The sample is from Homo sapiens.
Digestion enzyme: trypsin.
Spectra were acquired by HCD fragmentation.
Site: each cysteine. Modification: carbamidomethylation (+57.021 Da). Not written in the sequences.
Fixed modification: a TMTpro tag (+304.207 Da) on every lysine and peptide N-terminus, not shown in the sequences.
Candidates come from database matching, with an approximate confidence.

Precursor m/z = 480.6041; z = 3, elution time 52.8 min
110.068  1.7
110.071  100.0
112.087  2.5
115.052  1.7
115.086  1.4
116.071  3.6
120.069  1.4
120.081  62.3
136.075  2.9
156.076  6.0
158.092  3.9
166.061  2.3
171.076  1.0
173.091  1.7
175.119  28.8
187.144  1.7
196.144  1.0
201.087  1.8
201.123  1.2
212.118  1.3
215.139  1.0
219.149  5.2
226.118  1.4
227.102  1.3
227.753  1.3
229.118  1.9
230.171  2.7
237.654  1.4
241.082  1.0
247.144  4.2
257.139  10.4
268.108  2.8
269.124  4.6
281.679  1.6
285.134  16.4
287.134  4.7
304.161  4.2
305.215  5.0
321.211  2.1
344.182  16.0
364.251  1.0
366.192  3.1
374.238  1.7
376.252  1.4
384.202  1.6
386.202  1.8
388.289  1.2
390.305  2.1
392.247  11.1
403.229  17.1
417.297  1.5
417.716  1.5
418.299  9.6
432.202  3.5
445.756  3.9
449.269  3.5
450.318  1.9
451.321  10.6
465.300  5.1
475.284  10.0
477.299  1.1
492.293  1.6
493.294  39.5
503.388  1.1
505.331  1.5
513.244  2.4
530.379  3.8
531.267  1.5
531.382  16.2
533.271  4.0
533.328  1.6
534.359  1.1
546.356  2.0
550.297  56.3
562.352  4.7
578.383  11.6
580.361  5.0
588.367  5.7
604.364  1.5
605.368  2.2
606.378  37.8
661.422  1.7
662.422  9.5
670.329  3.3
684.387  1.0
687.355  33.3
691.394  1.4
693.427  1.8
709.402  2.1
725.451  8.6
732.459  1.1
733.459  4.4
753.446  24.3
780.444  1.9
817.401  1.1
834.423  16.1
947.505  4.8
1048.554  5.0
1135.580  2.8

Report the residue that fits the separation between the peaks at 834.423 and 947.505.
The interval measures 113.082 and matches leucine or isoleucine (L/I), residue mass 113.084.

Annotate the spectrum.
175.119 [y1], 304.161 [y2], 403.229 [y3], 550.297 [y4], 687.355 [y5], 344.182 [y5++], 834.423 [y6], 417.716 [y6++], 947.505 [y7], 1048.554 [y8], 392.247 [b1], 493.294 [b2], 606.378 [b3], 753.446 [b4], 445.756 [b5++], 158.092 [y1-NH3], 287.134 [y2-NH3], 386.202 [y3-NH3], 533.271 [y4-NH3], 670.329 [y5-NH3], 817.401 [y6-NH3], 475.284 [b2-H2O], 588.367 [b3-H2O], 364.251 [a1], 465.300 [a2], 578.383 [a3], 725.451 [a4], 187.144 [internal TL-CO], 201.123 [internal VE-CO], 215.139 [internal TL], 219.149 [internal FV-CO], 229.118 [internal VE], 247.144 [internal FV], 257.139 [internal FH-CO], 285.134 [internal FH], 384.202 [internal HFV], 432.202 [internal FHF], 513.244 [internal HFVE], 531.267 [internal FHFV], 110.071 [immonium H], 112.087 [immonium R-NH3], 120.081 [immonium F], 305.215 [intact tag]

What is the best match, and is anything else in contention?
STLFHFVER, probability 0.99

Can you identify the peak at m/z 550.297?
At m/z 550.297: y4, corresponding to the last 4 residues (FVER), charge 1+.